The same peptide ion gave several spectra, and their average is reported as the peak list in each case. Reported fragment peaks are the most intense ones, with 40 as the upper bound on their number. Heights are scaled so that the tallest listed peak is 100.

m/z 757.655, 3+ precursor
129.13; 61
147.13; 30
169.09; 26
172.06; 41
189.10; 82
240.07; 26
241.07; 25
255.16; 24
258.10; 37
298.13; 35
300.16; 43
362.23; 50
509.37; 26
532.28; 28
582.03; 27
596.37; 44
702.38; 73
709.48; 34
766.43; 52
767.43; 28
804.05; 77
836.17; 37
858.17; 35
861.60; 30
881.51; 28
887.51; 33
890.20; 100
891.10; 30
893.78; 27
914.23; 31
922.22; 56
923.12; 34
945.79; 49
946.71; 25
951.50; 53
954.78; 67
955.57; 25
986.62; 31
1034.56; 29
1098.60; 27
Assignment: GGGQEGDGEEEKM(ox)GQGLSM(ox)SQK
Confidence: very high
Could also be: n/a
PTMs: oxidation on M13 and oxidation on M19; Elemental formula: C87H143N27O40S2; Matched intensity: 41%
Assignments:
129.13 → y1-H2O
147.13 → y1
172.06 → b3
255.16 → y4^2
300.16 → b4
362.23 → y3
509.37 → y4
596.37 → y5
709.48 → y6
766.43 → y7
767.43 → y7+i
836.17 → y15^2
893.78 → y16^2
922.22 → y17^2
951.50 → y9
986.62 → y18^2
1098.60 → y10

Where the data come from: This one is from Zea mays. Fragmentation: HCD. Low-resolution MS/MS; allow 0.5 m/z on fragment masses.